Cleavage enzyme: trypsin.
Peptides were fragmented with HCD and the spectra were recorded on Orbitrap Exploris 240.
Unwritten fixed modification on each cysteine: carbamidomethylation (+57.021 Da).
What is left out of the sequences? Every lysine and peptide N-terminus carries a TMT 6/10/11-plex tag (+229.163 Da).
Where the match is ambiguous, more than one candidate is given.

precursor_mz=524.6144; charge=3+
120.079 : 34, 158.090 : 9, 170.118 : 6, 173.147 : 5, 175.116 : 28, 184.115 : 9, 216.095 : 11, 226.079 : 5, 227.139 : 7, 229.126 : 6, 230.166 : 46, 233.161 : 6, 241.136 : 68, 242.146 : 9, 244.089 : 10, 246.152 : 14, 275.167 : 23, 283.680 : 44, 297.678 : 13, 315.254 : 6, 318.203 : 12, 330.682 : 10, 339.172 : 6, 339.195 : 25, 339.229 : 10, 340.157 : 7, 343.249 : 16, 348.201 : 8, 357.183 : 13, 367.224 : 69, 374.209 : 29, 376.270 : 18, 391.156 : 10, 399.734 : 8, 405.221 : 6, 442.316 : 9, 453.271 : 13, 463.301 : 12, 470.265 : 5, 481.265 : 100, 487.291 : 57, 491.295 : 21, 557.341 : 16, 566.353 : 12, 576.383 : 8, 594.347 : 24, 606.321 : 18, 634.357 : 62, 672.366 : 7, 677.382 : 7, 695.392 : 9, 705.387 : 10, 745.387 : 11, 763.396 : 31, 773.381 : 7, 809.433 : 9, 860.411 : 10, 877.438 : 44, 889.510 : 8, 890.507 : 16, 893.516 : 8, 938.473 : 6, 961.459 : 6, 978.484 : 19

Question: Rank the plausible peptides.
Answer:
  HNLTNEFLQAR (very strong)

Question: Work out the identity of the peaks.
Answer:
120.079: immonium F
158.090: y1-NH3
175.116: y1
184.115: b1++
216.095: int. TN
226.079: int. NE-H2O
229.126: y2-NH3
230.166: intact tag
241.136: b2++
242.146: int. LQ
244.089: int. NE
246.152: y2
297.678: b3++
339.195: b4-H2O++
339.229: a1
348.201: b4++
357.183: y3-NH3
367.224: b1
374.209: y3
391.156: int. NEF
405.221: b5++
453.271: a2
470.265: y4-NH3
481.265: b2
487.291: y4
566.353: a3
594.347: b3
634.357: y5
677.382: b4-H2O
695.392: b4
745.387: y6-H2O
763.396: y6
809.433: b5
860.411: y7-NH3
877.438: y7
938.473: b6
961.459: y8-NH3
978.484: y8

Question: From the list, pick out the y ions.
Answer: y1, y2, y3, y4, y5, y6, y7 and y8.

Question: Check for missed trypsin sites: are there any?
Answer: No missed cleavages.

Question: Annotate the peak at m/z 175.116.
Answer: That's y1 at m/z 175.116, in other words the last residue (R), charge 1+.